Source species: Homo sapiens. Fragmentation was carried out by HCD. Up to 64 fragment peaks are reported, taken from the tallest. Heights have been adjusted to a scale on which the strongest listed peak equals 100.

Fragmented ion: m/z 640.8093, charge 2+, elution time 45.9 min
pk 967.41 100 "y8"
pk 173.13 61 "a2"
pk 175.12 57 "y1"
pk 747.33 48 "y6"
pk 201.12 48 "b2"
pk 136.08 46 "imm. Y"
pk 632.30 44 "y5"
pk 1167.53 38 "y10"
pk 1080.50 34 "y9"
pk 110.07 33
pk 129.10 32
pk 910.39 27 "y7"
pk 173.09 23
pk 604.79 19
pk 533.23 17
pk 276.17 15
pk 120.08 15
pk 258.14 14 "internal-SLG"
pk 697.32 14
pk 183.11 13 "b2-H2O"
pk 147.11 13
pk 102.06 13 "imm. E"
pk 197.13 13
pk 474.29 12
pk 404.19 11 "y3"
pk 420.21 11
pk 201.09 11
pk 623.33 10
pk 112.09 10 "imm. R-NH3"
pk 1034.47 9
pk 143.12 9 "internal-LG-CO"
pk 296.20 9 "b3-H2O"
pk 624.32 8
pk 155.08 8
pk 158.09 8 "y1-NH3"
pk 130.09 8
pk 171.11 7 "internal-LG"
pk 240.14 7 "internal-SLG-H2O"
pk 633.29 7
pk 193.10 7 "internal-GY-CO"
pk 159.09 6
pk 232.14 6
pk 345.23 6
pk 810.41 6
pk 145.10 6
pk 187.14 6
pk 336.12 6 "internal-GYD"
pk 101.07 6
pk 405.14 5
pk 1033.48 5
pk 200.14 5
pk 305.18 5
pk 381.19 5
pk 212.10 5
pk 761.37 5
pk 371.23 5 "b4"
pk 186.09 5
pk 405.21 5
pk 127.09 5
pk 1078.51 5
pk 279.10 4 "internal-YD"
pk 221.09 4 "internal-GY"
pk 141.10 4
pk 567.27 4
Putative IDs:
- ISLGYDVENDR [secure, 99%]
Chemical formula: C54H85N15O21 | Monoisotopic mass: 1279.6044 Da | Mass error: -0.3 ppm | Intensity explained: 62% | Backbone bonds with an ion: 8 of 10 | Protein: Alpha-actinin-4 (ACTN4, O43707) | Position in protein: 795-805 | Organism: Homo sapiens | Order not fixed by the main ion series: V7-E8, N9-D10